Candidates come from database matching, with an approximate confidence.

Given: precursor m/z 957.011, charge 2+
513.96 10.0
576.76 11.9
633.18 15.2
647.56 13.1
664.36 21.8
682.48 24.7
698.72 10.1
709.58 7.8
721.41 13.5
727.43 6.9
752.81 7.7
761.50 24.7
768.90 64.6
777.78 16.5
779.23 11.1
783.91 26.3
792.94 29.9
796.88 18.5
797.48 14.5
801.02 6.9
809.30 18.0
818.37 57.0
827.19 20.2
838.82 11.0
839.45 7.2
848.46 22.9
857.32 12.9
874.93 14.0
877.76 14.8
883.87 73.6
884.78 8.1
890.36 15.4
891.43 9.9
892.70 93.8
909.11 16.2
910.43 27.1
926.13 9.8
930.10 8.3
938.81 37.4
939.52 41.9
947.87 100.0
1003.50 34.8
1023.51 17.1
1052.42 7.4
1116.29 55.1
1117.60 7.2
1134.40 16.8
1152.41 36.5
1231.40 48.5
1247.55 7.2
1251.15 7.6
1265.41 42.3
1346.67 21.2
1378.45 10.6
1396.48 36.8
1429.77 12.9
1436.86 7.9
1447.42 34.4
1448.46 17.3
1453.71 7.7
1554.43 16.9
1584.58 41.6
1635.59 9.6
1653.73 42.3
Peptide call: KAEHTDDIIELMGTVLK, confident, 99%
PTMs: none | Chemical formula: C83H141N21O28S | Theoretical neutral mass: 1911.9976 Da | Explained intensity: 68% | Cleavages seen: 15 of 16 | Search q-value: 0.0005 | Source protein: DhaL domain-containing protein (C8U37_12628, A0A2T5IAE7) | Taxon: Trichococcus patagoniensis | Measured neutral mass: 1912.007 Da | Residues whose order the peaks leave open: L16-K17
Labelled peaks:
513.96 10.0 "unassigned"
576.76 11.9 "b10++"
633.18 15.2 "b11++"
647.56 13.1 "unassigned"
664.36 21.8 "b6-H2O"
682.48 24.7 "unassigned"
698.72 10.1 "b12++"
709.58 7.8 "unassigned"
721.41 13.5 "unassigned"
727.43 6.9 "b13++"
752.81 7.7 "unassigned"
761.50 24.7 "y7"
768.90 64.6 "unassigned"
777.78 16.5 "b14++"
779.23 11.1 "b7-H2O"
783.91 26.3 "y14-H2O++"
792.94 29.9 "y14++"
796.88 18.5 "unassigned"
797.48 14.5 "unassigned"
801.02 6.9 "unassigned"
809.30 18.0 "unassigned"
818.37 57.0 "unassigned"
827.19 20.2 "unassigned"
838.82 11.0 "unassigned"
839.45 7.2 "unassigned"
848.46 22.9 "y15-H2O++"
857.32 12.9 "y15++"
874.93 14.0 "unassigned"
877.76 14.8 "unassigned"
883.87 73.6 "b16++ or y16-H2O++"
884.78 8.1 "unassigned"
890.36 15.4 "y8"
891.43 9.9 "y8 isotope"
892.70 93.8 "y16++"
909.11 16.2 "unassigned"
910.43 27.1 "b8"
926.13 9.8 "unassigned"
930.10 8.3 "unassigned"
938.81 37.4 "unassigned"
939.52 41.9 "unassigned"
947.87 100.0 "precursor-H2O++"
1003.50 34.8 "y9"
1023.51 17.1 "b9"
1052.42 7.4 "unassigned"
1116.29 55.1 "y10"
1117.60 7.2 "unassigned"
1134.40 16.8 "b10-H2O"
1152.41 36.5 "b10"
1231.40 48.5 "y11"
1247.55 7.2 "b11-H2O"
1251.15 7.6 "unassigned"
1265.41 42.3 "b11"
1346.67 21.2 "y12"
1378.45 10.6 "b12-H2O"
1396.48 36.8 "b12"
1429.77 12.9 "unassigned"
1436.86 7.9 "unassigned"
1447.42 34.4 "y13"
1448.46 17.3 "y13 isotope"
1453.71 7.7 "b13"
1554.43 16.9 "b14"
1584.58 41.6 "y14"
1635.59 9.6 "b15-H2O"
1653.73 42.3 "b15"

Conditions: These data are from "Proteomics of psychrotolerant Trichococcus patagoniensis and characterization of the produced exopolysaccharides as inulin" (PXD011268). Material from Trichococcus patagoniensis was analysed. The protein sample was treated with trypsin for digestion. Fragmentation by CID; spectra measured on LTQ Orbitrap. Low-resolution MS/MS; allow 0.5 m/z on fragment masses.